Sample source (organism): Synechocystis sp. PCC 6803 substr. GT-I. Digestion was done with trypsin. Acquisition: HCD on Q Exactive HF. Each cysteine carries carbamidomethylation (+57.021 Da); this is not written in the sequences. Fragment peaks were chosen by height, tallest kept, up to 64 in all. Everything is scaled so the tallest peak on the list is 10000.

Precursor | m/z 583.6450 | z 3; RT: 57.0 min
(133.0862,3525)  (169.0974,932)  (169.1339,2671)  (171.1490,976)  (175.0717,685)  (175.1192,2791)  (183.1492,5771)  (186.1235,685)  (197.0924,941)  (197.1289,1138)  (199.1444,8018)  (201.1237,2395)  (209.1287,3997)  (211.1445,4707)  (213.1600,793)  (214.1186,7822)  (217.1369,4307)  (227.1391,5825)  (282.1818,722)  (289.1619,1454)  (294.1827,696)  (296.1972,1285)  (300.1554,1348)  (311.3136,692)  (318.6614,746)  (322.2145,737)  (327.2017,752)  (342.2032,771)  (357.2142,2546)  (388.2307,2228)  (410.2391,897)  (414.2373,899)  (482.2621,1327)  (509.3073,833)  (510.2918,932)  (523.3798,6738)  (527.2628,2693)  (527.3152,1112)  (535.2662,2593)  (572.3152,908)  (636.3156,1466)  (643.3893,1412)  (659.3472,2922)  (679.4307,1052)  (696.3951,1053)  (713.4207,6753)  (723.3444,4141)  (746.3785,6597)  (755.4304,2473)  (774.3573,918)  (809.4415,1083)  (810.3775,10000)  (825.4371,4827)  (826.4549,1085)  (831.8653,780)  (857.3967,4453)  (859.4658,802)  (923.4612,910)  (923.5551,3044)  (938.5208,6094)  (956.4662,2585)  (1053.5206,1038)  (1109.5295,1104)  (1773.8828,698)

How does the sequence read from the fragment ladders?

A precursor at m/z 583.6450 with charge 3+ means a neutral mass of 1747.913 Da.

The y ions, taken from the C-terminus, build up from water plus a proton (19.018):
y1 175.1192: +156.1014 = R
y2 289.1619: +114.0427 = N
y3 388.2307: +99.0688 = V
y4 535.2662: +147.0355 = M(+15.99)
y5 636.3156: +101.0494 = T
y6 723.3444: +87.0288 = S
y7 810.3775: +87.0331 = S
y8 923.4612: +113.0837 = L/I
y(n) 1109.5295: +186.0683 = perhaps W, or A + D, or E + G (order unknown)
Subtracting the last y ion from MH+: 639.39 = a stretch that the mass alone does not identify

Reading the b ions from the N-terminus, with a proton (1.007) as the start:
b2 214.1186: +213.1113 = perhaps G + R, or N + V (order unknown)
b3 327.2017: +113.0831 = L/I
b4 414.2373: +87.0356 = S
b5 527.3152: +113.0779 = L/I
b7 755.4304: +228.1152 = perhaps D + L/I, or E + V (order unknown)
b8 826.4549: +71.0245 = A

b 527.3152 plus y 1109.5295 differs from the neutral mass plus two protons by 113.08 = L/I
b 755.4304 plus y 1109.5295 differs from the neutral mass plus two protons by 115.03 = D

From these steps alone: {213.1113}LSLLDALSSTM(ox)VNR. L = Leu or Ile.

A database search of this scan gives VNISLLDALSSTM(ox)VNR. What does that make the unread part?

213.1113: VN, 213.111 by calculation
The whole peptide comes to 1747.914 Da, against 1747.913 measured.

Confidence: very high
Assigned peaks: 810.38 y7, 214.12 b2, 746.38 y7-CH4SO, 825.44 y15²⁺, 723.34 y6, 659.35 y12-H2O²⁺, 175.12 y1, 535.27 y4, 755.43 b7, 388.23 y3, 636.32 y5, 289.16 y2, 300.16 internal LDA, 527.32 b5, 1109.53 y10, 826.45 b8, 809.44 b8-NH3, 197.09 b2-NH3, 510.29 b5-NH3, 923.46 y8, 572.32 y5-CH4SO, 414.24 b4, 509.31 b5-H2O, 859.47 y8-CH4SO, 342.20 internal LLD, 327.20 b3, 318.66 y5²⁺, 186.12 a2